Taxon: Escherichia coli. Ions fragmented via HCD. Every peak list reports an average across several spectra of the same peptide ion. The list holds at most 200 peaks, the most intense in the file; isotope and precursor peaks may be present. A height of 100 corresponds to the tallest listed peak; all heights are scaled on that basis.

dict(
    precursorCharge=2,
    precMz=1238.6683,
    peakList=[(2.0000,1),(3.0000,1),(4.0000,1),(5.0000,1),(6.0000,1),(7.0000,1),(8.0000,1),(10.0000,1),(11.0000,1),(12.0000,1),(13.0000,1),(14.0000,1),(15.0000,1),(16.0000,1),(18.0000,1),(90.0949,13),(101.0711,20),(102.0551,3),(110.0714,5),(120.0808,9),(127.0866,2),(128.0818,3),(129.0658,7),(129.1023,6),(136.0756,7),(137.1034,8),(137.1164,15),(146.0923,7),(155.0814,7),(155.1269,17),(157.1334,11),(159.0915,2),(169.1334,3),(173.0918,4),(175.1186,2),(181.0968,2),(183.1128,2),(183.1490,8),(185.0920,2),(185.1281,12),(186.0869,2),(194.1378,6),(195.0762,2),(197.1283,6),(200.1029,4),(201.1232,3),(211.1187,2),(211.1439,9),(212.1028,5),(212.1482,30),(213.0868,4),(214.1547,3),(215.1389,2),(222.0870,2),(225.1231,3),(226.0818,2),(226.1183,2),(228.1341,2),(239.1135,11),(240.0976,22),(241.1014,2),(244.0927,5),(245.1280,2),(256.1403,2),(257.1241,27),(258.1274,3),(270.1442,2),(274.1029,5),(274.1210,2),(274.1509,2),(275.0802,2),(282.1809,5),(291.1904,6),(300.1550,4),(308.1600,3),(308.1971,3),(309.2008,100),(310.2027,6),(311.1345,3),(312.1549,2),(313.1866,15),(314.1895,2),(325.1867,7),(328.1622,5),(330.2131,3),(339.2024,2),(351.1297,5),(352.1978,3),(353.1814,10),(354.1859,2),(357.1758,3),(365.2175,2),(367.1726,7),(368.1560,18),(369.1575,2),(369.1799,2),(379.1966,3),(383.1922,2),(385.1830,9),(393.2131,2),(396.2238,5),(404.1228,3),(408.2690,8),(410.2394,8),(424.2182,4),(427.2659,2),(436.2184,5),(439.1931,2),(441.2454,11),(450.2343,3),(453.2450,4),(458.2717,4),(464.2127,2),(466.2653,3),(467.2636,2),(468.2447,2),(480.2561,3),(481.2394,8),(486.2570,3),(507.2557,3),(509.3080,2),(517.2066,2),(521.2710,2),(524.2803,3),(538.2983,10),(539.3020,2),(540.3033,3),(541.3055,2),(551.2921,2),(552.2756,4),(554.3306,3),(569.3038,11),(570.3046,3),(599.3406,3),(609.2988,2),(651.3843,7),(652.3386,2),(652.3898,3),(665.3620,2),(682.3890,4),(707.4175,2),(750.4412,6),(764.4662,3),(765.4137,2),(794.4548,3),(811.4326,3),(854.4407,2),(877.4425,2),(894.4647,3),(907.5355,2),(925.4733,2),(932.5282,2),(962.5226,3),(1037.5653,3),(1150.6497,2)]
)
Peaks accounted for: 101.0711 = immonium Q | 313.1866 = b3 | 185.1281 = b2 | 157.1334 = a2 | 441.2454 = b4 | 569.3038 = b5 | 424.2182 = b4-NH3 | 552.2756 = b5-NH3 | 682.3890 = b6 | 570.3046 = b5 iso1 | 102.0551 = immonium E | 811.4326 = b7 | 551.2921 = b5-H2O | 314.1895 = b3 iso1 | 665.3620 = b6-NH3 | 541.3055 = a5
First choice: AIQQQIEN[+0.9840]PLAQQILSGELVPGK[+0.9840], probability 30%; alternatively AIQQQIENPLAQ[+0.9840]QILSGELVPGK[+0.9840], probability 30%; alternatively AIQQQIENPLAQQ[+0.9840]ILSGELVPGK[+0.9840], probability 25%
Too few site-determining ions to place the modification firmly.
Source protein: Chaperone protein ClpB (clpB, P63284)
Protein positions: 820-842